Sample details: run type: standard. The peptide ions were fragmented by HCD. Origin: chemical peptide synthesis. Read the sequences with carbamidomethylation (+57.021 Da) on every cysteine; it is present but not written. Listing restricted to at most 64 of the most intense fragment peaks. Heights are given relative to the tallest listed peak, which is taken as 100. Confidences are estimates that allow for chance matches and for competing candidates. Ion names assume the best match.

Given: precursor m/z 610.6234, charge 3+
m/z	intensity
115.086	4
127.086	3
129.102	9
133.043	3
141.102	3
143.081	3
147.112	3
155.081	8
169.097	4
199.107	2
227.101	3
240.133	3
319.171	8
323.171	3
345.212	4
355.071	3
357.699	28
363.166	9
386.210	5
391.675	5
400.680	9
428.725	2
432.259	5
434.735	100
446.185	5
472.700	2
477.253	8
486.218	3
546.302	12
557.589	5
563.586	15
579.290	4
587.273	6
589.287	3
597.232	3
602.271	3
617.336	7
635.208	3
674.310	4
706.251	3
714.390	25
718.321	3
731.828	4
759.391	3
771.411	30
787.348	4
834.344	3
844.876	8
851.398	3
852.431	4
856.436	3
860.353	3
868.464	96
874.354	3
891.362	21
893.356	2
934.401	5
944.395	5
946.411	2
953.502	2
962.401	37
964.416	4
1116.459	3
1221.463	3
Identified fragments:
- y3, 319.171
- y4, 432.259
- y5, 546.302
- y6, 617.336
- y7, 714.390
- y7^2, 357.699
- y8, 771.411
- y8^2, 386.210
- y9, 868.464
- y9^2, 434.735
- y17^2, 787.348
- b6, 587.273
- b7, 674.310
- b8, 834.344
- b9, 891.362
- b9^2, 446.185
- b10, 962.401
- b2-17, 240.133
- b10-18, 944.395
- b10-18^2, 472.700
- a10, 934.401
- int PG-28, 127.086
- int AP-28, 141.102
- int PG, 155.081
- int AP, 169.097
- int APGP, 323.171
- imm C(cam), 133.043
What it could be:
- KQASGDSCGAPGPANISGR (high, 99%)
PTMs: only the fixed ones
Molecular formula: C72H120N26O28S
Calculated monoisotopic mass: 1828.8486 Da
Mass error: -0.1 ppm
Observed mass: 1828.848 Da
Order not shown by the fragments: K1-Q2, A3-D6, S17-R19